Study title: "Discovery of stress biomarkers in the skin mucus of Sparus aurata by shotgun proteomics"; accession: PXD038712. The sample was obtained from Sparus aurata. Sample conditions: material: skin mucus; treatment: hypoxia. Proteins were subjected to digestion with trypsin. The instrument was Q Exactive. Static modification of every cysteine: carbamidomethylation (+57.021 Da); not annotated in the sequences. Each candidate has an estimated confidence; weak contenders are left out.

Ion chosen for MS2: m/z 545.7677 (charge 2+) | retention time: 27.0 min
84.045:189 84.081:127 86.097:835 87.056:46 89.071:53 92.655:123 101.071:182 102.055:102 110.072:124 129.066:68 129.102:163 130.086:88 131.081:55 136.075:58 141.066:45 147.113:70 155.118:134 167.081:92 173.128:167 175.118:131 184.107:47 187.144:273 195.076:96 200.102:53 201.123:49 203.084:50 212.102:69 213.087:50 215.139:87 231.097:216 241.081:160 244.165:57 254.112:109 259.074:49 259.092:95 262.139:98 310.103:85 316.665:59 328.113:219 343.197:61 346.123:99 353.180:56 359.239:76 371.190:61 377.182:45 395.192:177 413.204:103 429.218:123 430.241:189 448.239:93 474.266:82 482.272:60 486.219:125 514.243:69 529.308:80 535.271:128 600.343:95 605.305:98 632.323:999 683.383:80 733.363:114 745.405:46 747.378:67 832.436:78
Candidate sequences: {"EESIPSSVDK": "99%"}
Monoisotopic mass: 1089.5190 Da
Precursor mass error: +1.7 ppm
Intensity explained: 54%
Species: Sparus aurata
Residues the ladder does not order: S7-V8
Ions assigned: {"Imm-E-H2O": 84.045, "Imm-K-NH3": 84.081, "Imm-L/I": 86.097, "a1": 102.055, "y1-H2O": 129.102, "y1-NH3": 130.086, "y1": 147.113, "internal SI-CO": 173.128, "internal SI": 201.123, "a2": 231.097, "b2-H2O": 241.081, "b2": 259.092, "y2": 262.139, "y6++": 316.665, "b3-H2O": 328.113, "y3-H2O": 343.197, "b3": 346.123, "internal PSSV": 371.190, "y4": 448.239, "internal PSSVD": 486.219, "y5": 535.271, "y6": 632.323, "y7": 745.405, "y8": 832.436}